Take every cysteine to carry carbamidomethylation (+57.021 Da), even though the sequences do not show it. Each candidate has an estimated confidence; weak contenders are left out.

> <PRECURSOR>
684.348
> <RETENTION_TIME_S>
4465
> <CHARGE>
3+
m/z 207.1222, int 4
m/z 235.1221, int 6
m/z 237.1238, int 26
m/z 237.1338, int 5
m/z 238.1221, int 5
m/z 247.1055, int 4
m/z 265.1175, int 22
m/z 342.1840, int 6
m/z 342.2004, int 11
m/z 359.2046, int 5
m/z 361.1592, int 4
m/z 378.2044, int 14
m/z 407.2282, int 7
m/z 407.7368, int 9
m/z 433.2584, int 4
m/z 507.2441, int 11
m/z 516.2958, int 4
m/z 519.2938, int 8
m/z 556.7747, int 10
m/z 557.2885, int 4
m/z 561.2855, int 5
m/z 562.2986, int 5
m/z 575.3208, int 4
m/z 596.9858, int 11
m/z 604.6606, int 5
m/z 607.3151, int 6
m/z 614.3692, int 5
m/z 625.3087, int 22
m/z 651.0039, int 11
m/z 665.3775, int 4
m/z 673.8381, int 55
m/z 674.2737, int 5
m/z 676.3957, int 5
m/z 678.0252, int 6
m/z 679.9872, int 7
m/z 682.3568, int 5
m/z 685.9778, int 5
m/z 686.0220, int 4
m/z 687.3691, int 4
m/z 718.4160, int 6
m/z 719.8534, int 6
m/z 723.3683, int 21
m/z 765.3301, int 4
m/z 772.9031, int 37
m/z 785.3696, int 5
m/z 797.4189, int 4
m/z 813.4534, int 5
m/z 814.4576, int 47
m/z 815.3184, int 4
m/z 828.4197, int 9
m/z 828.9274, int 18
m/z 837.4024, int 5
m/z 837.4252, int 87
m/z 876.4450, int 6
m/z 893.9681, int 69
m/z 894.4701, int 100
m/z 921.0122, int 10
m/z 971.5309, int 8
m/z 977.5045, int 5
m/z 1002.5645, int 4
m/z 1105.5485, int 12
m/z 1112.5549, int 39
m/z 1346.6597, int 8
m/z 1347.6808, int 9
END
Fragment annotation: 237.1238 = a2; 247.1055 = b2-H2O; 265.1175 = b2; 342.2004 = int IEV; 378.2044 = b3; 433.2584 = int VVPH; 507.2441 = b4; 519.2938 = y5; 556.7747 = y9²⁺; 625.3087 = y10²⁺; 673.8381 = y11²⁺; 682.3568 = y6; 687.3691 = b6-H2O; 723.3683 = y12²⁺; 772.9031 = y13²⁺; 828.4197 = y14-H2O²⁺; 837.4252 = y14²⁺; 893.9681 = y15²⁺; 894.4701 = y15²⁺+i; 1112.5549 = y9; 1346.6597 = y11
Ranked matches:
#1 TYIEVVPHPWFYGSISR (confident)
Modified residues: none | Chemical formula: C99H139N23O25 | Backbone bonds with an ion: 9 of 16 | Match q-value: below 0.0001 | Neutral mass: 2050.022 Da | Order taken from the database: T1-Y2, P9-F11, G13-R17

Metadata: Sample species: Adineta vaga. Experimental condition: material: whole animal soluble protein extract. Protease used: trypsin. Data were collected on timsTOF Pro.